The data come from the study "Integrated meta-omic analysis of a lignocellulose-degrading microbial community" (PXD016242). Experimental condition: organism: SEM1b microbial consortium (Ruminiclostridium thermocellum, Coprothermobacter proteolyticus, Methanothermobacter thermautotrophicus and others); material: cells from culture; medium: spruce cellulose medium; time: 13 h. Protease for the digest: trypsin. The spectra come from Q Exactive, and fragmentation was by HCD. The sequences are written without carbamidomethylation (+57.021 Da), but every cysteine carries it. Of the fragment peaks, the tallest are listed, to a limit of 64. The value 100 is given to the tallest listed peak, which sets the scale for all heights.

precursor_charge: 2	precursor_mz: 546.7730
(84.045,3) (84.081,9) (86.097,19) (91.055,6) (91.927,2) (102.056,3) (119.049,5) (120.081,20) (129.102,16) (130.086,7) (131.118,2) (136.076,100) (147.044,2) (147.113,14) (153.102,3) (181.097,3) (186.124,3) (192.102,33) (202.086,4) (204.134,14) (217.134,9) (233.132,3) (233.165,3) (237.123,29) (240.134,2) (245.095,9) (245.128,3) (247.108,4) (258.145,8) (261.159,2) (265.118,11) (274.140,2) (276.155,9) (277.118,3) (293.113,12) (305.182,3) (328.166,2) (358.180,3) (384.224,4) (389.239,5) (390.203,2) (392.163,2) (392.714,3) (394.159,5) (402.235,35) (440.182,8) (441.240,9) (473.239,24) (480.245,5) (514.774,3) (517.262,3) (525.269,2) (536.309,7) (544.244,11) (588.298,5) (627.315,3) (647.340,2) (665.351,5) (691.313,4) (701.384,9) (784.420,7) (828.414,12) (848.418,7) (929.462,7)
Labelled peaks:
147.113	y1+ +K
204.134	y2+ +G
305.182	y3+ +T
402.235	y4+ +P
517.262	y5+ +D
588.298	y6+ +A
701.384	y7+ +L
848.418	y8+ +M[Oxidation]
473.239	y9++ +P
245.128	b2+ +FP
392.163	b3+ +M[Oxidation]
691.313	b6+ +LAD
129.102	y1-H2O+
130.086	y1-NH3+
186.124	y2-H2O+
384.224	y4-H2O+
784.420	y8-CH4SO+
441.240	y9-CH4SO++
328.166	b3-CH4SO+
627.315	b6-CH4SO+
217.134	a2+
514.774	precursor-CH4SO++
358.180	int PM[Oxidation]L
544.244	int PM[Oxidation]LAD
84.081	immonium K-NH3
86.097	immonium L/I
120.081	immonium F
Best candidate: FPM[Oxidation]LADPTGK
Chance of being right: 99%
Modified residues: oxidation on M3 | Elemental formula: C49H77N11O15S | Calculated monoisotopic mass: 1091.5321 Da | Precursor error: -0.6 ppm | Explained intensity: 43% | Measured neutral mass: 1091.531 Da